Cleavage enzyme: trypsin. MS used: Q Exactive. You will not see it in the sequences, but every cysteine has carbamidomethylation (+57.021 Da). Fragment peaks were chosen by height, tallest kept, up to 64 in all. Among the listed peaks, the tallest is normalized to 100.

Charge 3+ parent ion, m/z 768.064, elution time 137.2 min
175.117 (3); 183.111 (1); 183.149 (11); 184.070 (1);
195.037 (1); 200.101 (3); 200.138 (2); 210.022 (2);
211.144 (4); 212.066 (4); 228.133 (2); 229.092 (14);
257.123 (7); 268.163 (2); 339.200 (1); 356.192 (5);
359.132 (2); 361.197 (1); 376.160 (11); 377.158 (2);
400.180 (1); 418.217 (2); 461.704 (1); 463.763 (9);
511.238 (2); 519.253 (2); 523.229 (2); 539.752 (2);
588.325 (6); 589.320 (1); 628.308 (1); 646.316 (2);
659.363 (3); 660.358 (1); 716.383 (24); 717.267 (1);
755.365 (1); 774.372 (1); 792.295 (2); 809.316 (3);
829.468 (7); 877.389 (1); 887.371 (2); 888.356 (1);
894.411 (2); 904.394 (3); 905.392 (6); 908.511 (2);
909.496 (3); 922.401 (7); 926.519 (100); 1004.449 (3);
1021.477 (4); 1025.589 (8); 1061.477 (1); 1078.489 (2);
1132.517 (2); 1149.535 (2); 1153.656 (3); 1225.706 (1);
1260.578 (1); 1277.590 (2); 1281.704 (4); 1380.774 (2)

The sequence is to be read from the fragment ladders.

For the precursor at m/z 768.064 in charge state 3+, the neutral mass is 2301.170 Da.

Start at 19.018 (water plus a proton) and follow the y series from the C-terminus:
y1 175.117: +156.099 = R
y2 361.197: +186.080 = W
y3 418.217: +57.020 = G
y5 588.325: +170.108 = a gap that may be A + V, or G + L/I (this step gives no order)
y6 659.363: +71.038 = A
y7 716.383: +57.020 = G
y8 829.468: +113.085 = L/I
y9 926.519: +97.051 = P
y10 1025.589: +99.070 = V
y11 1153.656: +128.067 = Q
y(n) 1281.704: +128.048 = a gap that may be Q, or A + G (this step gives no order)
y(n) 1380.774: +99.070 = V
Delta mass, final y ion to intact peptide (MH+): 921.40 = an unassigned stretch

b series | from N-terminus | start H+ (1.007):
b2 229.092: +228.085 = a gap that may be M + P, or N + N (this step gives no order)
b3 376.160: +147.068 = F
b4 523.229: +147.069 = F
b(n) 809.316: +286.087 = an unassigned stretch
b(n) 922.401: +113.085 = L/I
b(n) 1021.477: +99.076 = V
b(n) 1078.489: +57.012 = G
b(n) 1149.535: +71.046 = A
b(n) 1277.590: +128.055 = Q

Partial sequence: (228.085 Da)FF(286.087 Da)LVGAQVPLGA(170.108 Da)GWR. Each L may be isoleucine.

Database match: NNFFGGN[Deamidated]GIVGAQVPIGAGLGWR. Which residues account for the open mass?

228.085 Da is NN, whose residues add up to 228.086.
286.087 Da is GGN[Deamidated]G, whose residues add up to 286.091.
170.108 Da is GL, whose residues add up to 170.106.
Total: 2301.165 Da calculated, 2301.170 Da from the precursor.

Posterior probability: 0.90
Assigned peaks: {"175.117": "y1", "183.149": "internal PI-CO", "200.101": "internal AQ", "200.138": "internal QV-CO", "211.144": "internal PI", "212.066": "b2-NH3", "228.133": "internal QV", "229.092": "b2", "257.123": "internal GAQ", "268.163": "internal PIG", "339.200": "internal PIGA", "356.192": "internal VGAQ", "359.132": "b3-NH3", "361.197": "y2", "376.160": "b3", "418.217": "y3", "463.763": "y9++", "523.229": "b4", "588.325": "y5", "659.363": "y6", "716.383": "y7", "792.295": "b8-NH3", "809.316": "b8", "829.468": "y8", "894.411": "a9", "904.394": "b9-H2O", "909.496": "y9-NH3", "922.401": "b9", "926.519": "y9", "1004.449": "b10-NH3", "1021.477": "b10", "1025.589": "y10", "1061.477": "b11-NH3", "1078.489": "b11", "1132.517": "b12-NH3", "1149.535": "b12", "1153.656": "y11", "1260.578": "b13-NH3", "1277.590": "b13", "1281.704": "y13", "1380.774": "y14"}